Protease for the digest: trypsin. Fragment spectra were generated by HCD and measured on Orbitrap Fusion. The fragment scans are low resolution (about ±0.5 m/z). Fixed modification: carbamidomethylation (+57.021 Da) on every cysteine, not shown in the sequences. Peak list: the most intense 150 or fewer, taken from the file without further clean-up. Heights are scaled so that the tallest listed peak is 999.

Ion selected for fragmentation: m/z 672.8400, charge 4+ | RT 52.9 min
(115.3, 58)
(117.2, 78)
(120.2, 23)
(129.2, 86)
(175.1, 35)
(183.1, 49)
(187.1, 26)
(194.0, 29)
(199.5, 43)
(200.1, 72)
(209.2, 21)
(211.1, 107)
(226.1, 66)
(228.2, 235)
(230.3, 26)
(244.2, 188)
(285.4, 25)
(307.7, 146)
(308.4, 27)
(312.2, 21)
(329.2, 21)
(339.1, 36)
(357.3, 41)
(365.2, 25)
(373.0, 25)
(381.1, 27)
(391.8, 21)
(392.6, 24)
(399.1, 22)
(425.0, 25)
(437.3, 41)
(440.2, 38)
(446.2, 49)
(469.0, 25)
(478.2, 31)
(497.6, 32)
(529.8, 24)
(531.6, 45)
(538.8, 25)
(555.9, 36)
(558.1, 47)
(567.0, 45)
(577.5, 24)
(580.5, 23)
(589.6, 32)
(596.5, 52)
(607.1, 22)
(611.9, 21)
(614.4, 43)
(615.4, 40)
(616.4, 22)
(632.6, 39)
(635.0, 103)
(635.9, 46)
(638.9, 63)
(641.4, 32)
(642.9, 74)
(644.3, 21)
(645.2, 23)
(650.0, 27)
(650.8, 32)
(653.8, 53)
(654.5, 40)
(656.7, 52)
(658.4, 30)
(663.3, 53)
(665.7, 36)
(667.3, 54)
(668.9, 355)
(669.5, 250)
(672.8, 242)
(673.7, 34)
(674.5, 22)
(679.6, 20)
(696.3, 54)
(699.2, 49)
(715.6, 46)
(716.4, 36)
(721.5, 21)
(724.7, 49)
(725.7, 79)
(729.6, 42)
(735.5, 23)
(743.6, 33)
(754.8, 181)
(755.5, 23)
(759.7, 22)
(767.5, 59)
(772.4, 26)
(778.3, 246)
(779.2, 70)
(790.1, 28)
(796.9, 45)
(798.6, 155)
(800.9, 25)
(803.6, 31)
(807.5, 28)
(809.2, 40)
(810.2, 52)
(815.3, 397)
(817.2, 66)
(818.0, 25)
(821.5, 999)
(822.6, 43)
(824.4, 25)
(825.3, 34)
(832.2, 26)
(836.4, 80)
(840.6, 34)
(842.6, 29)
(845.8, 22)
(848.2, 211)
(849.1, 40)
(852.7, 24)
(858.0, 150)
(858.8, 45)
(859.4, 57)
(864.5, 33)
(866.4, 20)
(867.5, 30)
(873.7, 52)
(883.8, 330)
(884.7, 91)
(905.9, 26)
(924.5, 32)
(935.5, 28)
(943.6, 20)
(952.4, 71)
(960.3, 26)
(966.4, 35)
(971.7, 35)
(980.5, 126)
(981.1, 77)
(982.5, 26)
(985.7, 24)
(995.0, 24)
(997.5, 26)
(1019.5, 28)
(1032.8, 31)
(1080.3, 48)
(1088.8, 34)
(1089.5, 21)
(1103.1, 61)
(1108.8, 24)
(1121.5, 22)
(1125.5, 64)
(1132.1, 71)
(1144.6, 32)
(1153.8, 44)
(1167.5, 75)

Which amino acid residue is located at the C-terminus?
Arginine (R)

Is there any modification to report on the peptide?
The answer is no.

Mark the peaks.
| m/z | ion |
|---|---|
| 175.1 | y1 |
| 211.1 | b2-NH3 |
| 228.2 | b2 |
| 307.7 | y5 2+ |
| 446.2 | y3 |
| 614.4 | y5 |
| 635.0 | y18 3+ |
| 754.8 | y14 2+ or y22 3+ |
| 778.3 | y23 3+ |
| 798.6 | y15 2+ |
| 815.3 | y24-H2O 3+ |
| 821.5 | y24 3+ |
| 848.2 | y16 2+ |
| 858.0 | y25-H2O 3+ |
| 883.8 | y17 2+ |
| 980.5 | y19 2+ or b20 2+ |

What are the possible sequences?
1. VQEASDVGHAVSGDPAQVVLDAPRDR [confident, 99%]

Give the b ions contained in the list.
b2.